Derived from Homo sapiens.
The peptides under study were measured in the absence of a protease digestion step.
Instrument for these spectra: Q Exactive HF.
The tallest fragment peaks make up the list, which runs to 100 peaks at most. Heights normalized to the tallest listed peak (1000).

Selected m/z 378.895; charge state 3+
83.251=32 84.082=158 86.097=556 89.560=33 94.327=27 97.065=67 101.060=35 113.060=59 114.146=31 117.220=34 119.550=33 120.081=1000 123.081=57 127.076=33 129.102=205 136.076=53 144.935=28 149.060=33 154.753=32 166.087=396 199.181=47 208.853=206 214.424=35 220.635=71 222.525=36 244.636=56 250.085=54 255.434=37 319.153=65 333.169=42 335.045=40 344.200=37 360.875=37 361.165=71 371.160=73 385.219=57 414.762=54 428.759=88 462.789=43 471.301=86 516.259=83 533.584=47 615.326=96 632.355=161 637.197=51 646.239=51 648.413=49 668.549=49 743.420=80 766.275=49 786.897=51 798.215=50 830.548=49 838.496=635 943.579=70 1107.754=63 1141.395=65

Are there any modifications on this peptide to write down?
No modification to report.

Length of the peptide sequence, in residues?
The peptide has 9 residues.

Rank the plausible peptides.
1. VREMVKLLF, 99%

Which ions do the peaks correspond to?
84.082 immonium K-NH3; 86.097 immonium L/I; 120.081 immonium F; 166.087 y1; 385.219 b3; 428.759 b7 2+; 516.259 b4; 615.326 b5; 743.420 b6; 838.496 b7-H2O